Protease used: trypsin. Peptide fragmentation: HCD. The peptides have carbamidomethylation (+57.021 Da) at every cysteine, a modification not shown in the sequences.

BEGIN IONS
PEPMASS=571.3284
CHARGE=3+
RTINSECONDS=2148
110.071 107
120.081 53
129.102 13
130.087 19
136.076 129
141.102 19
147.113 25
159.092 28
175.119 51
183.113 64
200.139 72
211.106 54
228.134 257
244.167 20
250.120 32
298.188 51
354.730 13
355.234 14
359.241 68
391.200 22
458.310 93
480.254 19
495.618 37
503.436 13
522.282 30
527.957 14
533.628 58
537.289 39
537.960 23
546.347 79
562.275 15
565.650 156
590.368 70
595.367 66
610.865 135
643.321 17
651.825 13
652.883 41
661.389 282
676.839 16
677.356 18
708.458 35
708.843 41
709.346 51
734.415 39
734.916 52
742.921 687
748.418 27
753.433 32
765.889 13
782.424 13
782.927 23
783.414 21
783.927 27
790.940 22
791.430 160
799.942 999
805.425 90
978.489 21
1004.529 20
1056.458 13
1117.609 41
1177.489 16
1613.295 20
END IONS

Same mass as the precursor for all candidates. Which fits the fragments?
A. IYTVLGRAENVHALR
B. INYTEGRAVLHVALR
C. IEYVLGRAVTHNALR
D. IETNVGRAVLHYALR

Candidate B. Count the b and y ions that match: 7 for A, 15 for B, 4 for C and 4 for D.

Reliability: 90%
Peak annotations: 110.071 = imm H; 136.076 = imm Y; 175.119 = y1; 200.139 = a2; 211.106 = b2-NH3; 228.134 = b2; 298.188 = y5++; 354.730 = y6++; 359.241 = y3; 391.200 = b3; 458.310 = y4; 495.618 = y13+++; 533.628 = y14+++; 546.347 = y10++; 565.650 = precursor-NH3+++; 595.367 = y5; 610.865 = y11++; 661.389 = y12++; 708.458 = y6; 734.415 = y13-NH3++; 734.916 = y13-NH3++ iso1; 742.921 = y13++; 790.940 = y14-H2O++; 791.430 = y14-NH3++; 799.942 = y14++; 1117.609 = b10